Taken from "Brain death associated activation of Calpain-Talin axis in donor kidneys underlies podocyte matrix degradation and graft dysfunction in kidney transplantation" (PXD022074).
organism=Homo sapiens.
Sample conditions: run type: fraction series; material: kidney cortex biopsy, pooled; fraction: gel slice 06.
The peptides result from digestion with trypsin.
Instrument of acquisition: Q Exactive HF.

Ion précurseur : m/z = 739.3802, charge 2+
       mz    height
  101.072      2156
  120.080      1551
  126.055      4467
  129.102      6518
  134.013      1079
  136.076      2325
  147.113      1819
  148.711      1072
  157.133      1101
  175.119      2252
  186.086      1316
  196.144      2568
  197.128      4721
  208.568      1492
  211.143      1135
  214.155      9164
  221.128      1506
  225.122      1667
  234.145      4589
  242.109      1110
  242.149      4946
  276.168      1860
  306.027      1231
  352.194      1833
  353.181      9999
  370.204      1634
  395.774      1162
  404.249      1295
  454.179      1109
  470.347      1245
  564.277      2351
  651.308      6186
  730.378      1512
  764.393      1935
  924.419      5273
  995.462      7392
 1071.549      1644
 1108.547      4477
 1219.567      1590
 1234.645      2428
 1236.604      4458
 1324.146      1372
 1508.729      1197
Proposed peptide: QIQLAC(+57.02)LSC(+57.02)GLSK
Conf.: very strong
Could also be: none found
Theoretical neutral mass: 1476.7429 Da | Intensity explained: 66% | Backbone bonds with an ion: 10 of 12 | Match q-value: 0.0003 | Precursor neutral mass: 1476.746 Da
Explained peaks: [(353.181, "b3-NH3"), (214.155, "a2"), (995.462, "y9"), (129.102, "y1-H2O"), (651.308, "y6"), (924.419, "y8"), (242.149, "b2"), (234.145, "y2"), (1108.547, "y10"), (1236.604, "y11"), (564.277, "y5"), (101.072, "a1"), (764.393, "y7"), (352.194, "b3-H2O"), (147.113, "y1"), (225.122, "b2-NH3"), (370.204, "b3"), (1219.567, "y11-NH3"), (730.378, "precursor-H2O 2+"), (404.249, "y4")]